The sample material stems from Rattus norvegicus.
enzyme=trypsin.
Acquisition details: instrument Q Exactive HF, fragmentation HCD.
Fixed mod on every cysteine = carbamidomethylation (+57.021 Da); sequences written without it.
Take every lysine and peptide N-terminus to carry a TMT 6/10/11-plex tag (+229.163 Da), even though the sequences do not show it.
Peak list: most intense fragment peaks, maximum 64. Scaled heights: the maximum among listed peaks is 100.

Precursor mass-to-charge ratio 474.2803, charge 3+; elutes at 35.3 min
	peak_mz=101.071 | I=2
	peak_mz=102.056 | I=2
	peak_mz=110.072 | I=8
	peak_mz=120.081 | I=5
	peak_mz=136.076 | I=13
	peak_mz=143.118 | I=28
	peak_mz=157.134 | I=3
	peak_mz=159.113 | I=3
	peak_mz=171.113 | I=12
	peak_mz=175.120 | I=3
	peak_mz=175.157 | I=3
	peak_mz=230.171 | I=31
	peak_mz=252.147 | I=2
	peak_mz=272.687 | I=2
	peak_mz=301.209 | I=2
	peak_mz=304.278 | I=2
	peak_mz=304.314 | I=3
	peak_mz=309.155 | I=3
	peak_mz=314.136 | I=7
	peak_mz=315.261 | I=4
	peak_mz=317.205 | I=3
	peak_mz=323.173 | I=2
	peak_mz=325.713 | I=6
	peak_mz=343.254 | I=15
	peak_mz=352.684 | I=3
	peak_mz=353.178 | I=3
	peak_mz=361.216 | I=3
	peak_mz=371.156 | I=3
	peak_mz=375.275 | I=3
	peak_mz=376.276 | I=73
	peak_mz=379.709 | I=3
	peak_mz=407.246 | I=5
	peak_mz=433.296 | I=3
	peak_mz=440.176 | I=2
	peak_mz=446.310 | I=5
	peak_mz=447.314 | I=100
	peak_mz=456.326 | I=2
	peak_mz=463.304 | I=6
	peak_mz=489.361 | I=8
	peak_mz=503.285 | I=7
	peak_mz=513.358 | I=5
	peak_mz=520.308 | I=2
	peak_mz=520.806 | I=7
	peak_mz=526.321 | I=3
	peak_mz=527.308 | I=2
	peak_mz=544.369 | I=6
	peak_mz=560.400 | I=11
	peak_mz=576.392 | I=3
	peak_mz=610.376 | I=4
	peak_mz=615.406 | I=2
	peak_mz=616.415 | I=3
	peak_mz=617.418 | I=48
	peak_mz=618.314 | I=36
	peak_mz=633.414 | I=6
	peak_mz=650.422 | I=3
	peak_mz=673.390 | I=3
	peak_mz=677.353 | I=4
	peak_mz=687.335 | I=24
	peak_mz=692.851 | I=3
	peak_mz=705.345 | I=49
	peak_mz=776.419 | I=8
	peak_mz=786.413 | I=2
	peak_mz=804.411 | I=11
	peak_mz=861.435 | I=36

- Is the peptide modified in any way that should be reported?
  No, none.

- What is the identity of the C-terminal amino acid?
  Lysine, written K.

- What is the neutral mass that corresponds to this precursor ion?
  It is 1419.819 Da, since (m/z − 1.00728) × 3 gives that value.

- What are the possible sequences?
  ICDSVGLAK - 0.99

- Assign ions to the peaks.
  y2: 447.314
y1: 376.276
b4: 705.345
y4: 617.418
b6: 861.435
b3: 618.314
cleaved tag: 230.171
internal-GL-CO: 143.118
b4-H2O: 687.335
b1: 343.254
internal-GL: 171.113
y3: 560.400
b5: 804.411
a5: 776.419
b2: 503.285
a1: 315.261
a4: 677.353

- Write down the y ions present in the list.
  y1, y2, y3 and y4.

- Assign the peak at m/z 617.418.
  You are looking at y4 at m/z 617.418, which corresponds to the last 4 residues (GLAK), charge 1+.

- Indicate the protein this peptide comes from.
  Adaptor protein, phosphotyrosine interacting with PH domain and leucine zipper 1 (Appl1, A0ABK0M7T7), residues 627 to 635.

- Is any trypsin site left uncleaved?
  The peptide contains none.